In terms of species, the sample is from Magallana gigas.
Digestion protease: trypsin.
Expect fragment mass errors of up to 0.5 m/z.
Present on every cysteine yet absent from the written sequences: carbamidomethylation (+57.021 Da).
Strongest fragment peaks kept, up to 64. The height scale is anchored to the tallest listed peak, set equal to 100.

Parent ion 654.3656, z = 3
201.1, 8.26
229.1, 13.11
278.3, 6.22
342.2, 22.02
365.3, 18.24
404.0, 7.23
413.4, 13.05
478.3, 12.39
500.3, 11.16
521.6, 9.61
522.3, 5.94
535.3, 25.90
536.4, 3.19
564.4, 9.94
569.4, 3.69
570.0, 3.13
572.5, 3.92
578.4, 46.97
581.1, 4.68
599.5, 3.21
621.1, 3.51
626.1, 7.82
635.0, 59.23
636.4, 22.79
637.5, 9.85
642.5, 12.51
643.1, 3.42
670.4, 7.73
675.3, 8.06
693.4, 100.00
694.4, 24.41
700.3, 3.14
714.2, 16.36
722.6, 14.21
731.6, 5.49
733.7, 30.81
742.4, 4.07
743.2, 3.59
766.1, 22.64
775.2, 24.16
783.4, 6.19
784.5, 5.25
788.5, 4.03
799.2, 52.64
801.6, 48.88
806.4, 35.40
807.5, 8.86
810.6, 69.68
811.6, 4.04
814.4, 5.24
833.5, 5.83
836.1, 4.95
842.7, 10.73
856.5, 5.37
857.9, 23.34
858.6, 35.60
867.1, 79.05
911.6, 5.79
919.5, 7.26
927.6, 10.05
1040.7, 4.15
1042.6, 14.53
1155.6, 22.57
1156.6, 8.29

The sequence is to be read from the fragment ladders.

The precursor m/z of 654.3656 at charge 3+ translates to a neutral mass of 1960.075 Da.

We read the y series from the C-terminus, starting from water plus a proton (19.018):
y2 278.3: +259.3 = a mass that would fit C(+57.02) + V, or K/Q + M
y3 365.3: +87.0 = S
y4 478.3: +113.0 = L/I
y5 535.3: +57.0 = G
y6 636.4: +101.1 = T
y7 693.4: +57.0 = G
y8 806.4: +113.0 = L/I
y9 919.5: +113.1 = L/I
Gap from the last y ion to MH+: 1041.6 = residues not identified by this step

From the N-terminus, the b series, with one proton (1.007) as its origin:
b2 229.1: +228.1 = a mass that would fit D + L/I, or E + V, or M + P, or N + N
b3 342.2: +113.1 = L/I
b4 413.4: +71.2 = A
b5 500.3: +86.9 = S
b7 670.4: +170.1 = a mass that would fit A + V, or G + L/I
b8 783.4: +113.0 = L/I
b9 911.6: +128.2 = K/Q
b10 1042.6: +131.0 = M
b11 1155.6: +113.0 = L/I

Together the steps give [228.1]LAS[170.1]L(K/Q)MLLGTGLS[259.3], with each open stretch written as its mass. I and L are not distinguished.

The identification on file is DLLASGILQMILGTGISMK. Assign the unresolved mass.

The gap of 228.1 is DL, calculated 228.111.
The gap of 170.1 is GI, calculated 170.106.
The gap of 259.3 is MK, calculated 259.135.
Total: 1960.074 Da calculated, 1960.075 Da from the precursor.

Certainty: 0.99
Assigned peaks: 278.3 = y2+; 365.3 = y3+; 478.3 = y4+; 535.3 = y5+; 636.4 = y6+; 693.4 = y7+; 806.4 = y8+; 404.0 = y8++; 919.5 = y9+; 731.6 = y14++; 775.2 = y15++; 810.6 = y16++; 867.1 = y17++; 229.1 = b2+; 342.2 = b3+; 413.4 = b4+; 500.3 = b5+; 670.4 = b7+; 783.4 = b8+; 911.6 = b9+; 1042.6 = b10+; 1155.6 = b11+; 578.4 = b11++; 635.0 = b12++; 714.2 = b14++; 742.4 = b15++; 799.2 = b16++; 842.7 = b17++; 675.3 = y7-H2O+; 788.5 = y8-H2O+; 722.6 = y14-H2O++; 766.1 = y15-H2O++; 801.6 = y16-H2O++; 569.4 = b11-H2O++; 733.7 = b15-H2O++; 833.5 = b17-H2O++; 201.1 = a2+; 536.4 = y5+ M+1; 637.5 = y6+ M+1; 694.4 = y7+ M+1; 807.5 = y8+ M+1; 1156.6 = b11+ M+1